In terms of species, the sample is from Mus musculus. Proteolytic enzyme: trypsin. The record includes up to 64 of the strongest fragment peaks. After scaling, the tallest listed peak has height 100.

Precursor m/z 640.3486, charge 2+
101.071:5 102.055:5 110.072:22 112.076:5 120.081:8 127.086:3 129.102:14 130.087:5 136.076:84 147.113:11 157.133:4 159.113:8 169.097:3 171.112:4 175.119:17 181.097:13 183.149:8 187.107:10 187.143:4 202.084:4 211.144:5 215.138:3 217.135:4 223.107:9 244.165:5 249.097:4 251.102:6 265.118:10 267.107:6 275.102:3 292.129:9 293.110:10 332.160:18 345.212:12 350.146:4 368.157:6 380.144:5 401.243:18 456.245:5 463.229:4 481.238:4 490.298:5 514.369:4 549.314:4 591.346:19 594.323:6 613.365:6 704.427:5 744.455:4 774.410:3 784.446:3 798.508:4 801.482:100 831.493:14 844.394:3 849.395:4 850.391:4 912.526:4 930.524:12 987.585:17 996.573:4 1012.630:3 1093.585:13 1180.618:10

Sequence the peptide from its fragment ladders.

The precursor is at m/z 640.3486, its charge is 2+, and its neutral mass is 1278.683 Da.

The y ions, taken from the C-terminus, build up from water plus a proton (19.018):
y1 175.119: +156.101 = R
y ion 490.298: +315.179 = an unread stretch
y ion 591.346: +101.048 = T
y ion 704.427: +113.081 = L/I
y ion 801.482: +97.055 = P
y ion 930.524: +129.042 = E
y ion 1093.585: +163.061 = Y
y ion 1180.618: +87.033 = S
Mass difference, last y ion to MH+: 99.07 = V

Putting the steps together: VSYEPLT<gap 315.179>R. This is not a full sequence. L = Leu or Ile.

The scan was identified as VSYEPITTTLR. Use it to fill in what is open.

- TTL: calculated 315.179, observed 315.179
The peptide's calculated mass is 1278.682 Da.

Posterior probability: 99%
Peak annotations: [(175.119, "y_1+"), (490.298, "y_4+"), (591.346, "y_5+"), (704.427, "y_6+"), (801.482, "y_7+"), (401.243, "y_7++"), (930.524, "y_8+"), (1093.585, "y_9+"), (1180.618, "y_10+"), (187.107, "b_2+"), (169.097, "b_2-H2O+"), (332.160, "b_3-H2O+"), (159.113, "a_2+"), (183.149, "int. PI-CO"), (187.143, "int. IT-CO"), (211.144, "int. PI"), (215.138, "int. IT"), (223.107, "int. SY-CO"), (251.102, "int. SY"), (265.118, "int. YE-CO"), (275.102, "int. YE-H2O"), (293.110, "int. YE"), (380.144, "int. SYE"), (102.055, "imm. E"), (136.076, "imm. Y")]